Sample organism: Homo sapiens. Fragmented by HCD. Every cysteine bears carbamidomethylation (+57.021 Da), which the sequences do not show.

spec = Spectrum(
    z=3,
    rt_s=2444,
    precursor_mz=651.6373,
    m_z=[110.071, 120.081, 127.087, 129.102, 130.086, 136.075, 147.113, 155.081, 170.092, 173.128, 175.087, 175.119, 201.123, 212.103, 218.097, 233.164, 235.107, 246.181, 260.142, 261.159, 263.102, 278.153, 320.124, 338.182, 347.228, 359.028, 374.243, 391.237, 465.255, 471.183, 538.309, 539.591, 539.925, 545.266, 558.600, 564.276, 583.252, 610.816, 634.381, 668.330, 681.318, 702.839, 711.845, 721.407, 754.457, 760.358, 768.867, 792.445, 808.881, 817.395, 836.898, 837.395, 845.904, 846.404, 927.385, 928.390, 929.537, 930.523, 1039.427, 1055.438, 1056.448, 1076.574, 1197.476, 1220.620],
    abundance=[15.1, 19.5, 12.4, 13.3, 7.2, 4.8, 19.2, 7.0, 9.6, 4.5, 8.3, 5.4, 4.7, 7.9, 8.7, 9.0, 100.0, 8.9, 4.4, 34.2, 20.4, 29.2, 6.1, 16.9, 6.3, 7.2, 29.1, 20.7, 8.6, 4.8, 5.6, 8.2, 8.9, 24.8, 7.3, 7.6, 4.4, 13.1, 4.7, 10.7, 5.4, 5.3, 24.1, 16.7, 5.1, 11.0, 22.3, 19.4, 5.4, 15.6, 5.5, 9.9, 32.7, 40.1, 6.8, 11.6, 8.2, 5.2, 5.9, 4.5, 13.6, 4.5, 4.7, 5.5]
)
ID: DFGPNSDGSFHASSSLTVK
Chance of being right: 0.99
Formula: C84H125N23O31
Precursor mass error: -0.6 ppm
Share of listed intensity explained: 64%
Protein: IgG receptor FcRn large subunit p51 (FCGRT, P55899)
Position in protein: 248-266
Precursor neutral mass: 1951.890 Da
Ions assigned:
mz,ion
147.113,y1
246.181,y2
347.228,y3
634.381,y6
721.407,y7
792.445,y8
465.255,y9 2+
1076.574,y10
1220.620,y12
610.816,y12 2+
668.330,y13 2+
711.845,y14 2+
768.867,y15 2+
817.395,y16 2+
545.266,y16 3+
845.904,y17 2+
263.102,b2
320.124,b3
129.102,y1-H2O
130.086,y1-NH3
702.839,y14-H2O 2+
760.358,y15-NH3 2+
808.881,y16-NH3 2+
836.898,y17-H2O 2+
837.395,y17-NH3 2+
235.107,a2
127.087,int(GP-CO)
155.081,int(GP)
173.128,int(SL-CO)
201.123,int(SL)
212.103,int(PN)
471.183,int(PNSDG)
110.071,immonium H
120.081,immonium F
846.404,y17 2+ iso1